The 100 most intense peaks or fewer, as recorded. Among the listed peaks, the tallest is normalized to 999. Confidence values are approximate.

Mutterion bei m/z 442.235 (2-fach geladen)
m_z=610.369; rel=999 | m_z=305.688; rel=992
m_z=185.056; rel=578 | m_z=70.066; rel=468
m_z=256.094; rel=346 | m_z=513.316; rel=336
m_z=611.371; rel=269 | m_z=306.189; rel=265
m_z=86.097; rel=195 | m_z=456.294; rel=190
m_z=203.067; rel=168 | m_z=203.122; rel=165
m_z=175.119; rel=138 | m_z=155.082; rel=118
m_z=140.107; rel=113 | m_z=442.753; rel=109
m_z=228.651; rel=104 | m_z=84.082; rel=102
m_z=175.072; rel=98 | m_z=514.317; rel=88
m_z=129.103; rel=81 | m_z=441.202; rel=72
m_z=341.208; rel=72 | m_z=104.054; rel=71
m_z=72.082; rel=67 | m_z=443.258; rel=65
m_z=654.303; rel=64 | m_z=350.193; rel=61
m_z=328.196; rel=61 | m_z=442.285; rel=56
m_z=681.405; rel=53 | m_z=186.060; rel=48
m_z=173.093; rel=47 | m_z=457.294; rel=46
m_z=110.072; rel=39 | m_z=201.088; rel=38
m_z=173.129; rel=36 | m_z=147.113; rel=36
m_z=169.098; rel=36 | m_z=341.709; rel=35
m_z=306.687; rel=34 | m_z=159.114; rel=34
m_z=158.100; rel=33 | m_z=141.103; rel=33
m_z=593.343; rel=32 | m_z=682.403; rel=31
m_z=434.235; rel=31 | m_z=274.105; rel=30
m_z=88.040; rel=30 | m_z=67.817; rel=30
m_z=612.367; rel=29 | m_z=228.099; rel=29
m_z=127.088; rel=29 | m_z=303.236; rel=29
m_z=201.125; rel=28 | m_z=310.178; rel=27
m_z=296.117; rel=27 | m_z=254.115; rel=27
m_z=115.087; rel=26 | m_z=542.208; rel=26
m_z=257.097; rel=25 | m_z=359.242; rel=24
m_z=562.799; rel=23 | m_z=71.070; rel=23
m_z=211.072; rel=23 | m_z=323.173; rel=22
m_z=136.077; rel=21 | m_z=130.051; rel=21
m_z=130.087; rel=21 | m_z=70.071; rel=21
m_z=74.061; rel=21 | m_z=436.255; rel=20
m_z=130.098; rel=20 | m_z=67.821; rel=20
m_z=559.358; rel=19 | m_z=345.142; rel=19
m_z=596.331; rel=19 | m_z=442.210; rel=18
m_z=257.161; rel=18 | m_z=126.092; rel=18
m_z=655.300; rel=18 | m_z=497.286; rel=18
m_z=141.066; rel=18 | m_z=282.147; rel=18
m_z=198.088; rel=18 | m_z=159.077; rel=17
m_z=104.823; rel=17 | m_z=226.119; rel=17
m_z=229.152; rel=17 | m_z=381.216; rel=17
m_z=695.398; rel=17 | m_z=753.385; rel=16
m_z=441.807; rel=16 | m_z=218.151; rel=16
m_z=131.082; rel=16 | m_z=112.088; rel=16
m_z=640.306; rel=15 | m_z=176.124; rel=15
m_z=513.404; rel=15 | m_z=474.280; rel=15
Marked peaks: 175.12 y1 | 359.24 y3 | 456.29 y4 | 228.65 y4 2+ | 513.32 y5 | 257.16 y5 2+ | 610.37 y6 | 305.69 y6 2+ | 681.41 y7 | 341.21 y7 2+ | 203.07 b2 | 274.11 b3 | 593.34 y6-NH3 | 185.06 b2-H2O | 256.09 b3-H2O | 88.04 a1 | 175.07 a2 | 127.09 internal PG-CO | 131.08 internal SA-CO | 141.07 internal SA-H2O | 141.10 internal AP-CO | 155.08 internal PG | 159.08 internal SA | 169.10 internal AP | 226.12 internal APG | 323.17 internal APGP | 436.26 internal PGPAL | 70.07 imm P | 86.10 imm L/I | 112.09 imm R-NH3 | 71.07 imm P M+1 | 176.12 y1 M+1 | 186.06 b2-H2O M+1 | 229.15 y4 2+ M+1 | 257.10 b3-H2O M+1 | 306.19 y6 2+ M+1 | 306.69 y6 2+ M+2 | 341.71 y7 2+ M+1 | 457.29 y4 M+1 | 514.32 y5 M+1 | 611.37 y6 M+1 | 682.40 y7 M+1
Proposed peptides:
- DSAPGPALR, 99%
Elemental formula: C37H62N12O13
Monoisotopic mass: 882.4559 Da
Share of listed intensity explained: 74%
Backbone bonds with an ion: 6 of 8
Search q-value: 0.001
Source protein: EZH inhibitory protein (EZHIP, Q86X51)
Residues: 316-324
Species: Homo sapiens

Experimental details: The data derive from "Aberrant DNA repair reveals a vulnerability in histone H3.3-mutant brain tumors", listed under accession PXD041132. The sample was prepared from Homo sapiens. Experimental condition: strain: U2OS; material: cells (histone gel bands from total extract). Digestion: trypsin. Acquisition: HCD on Q Exactive HF.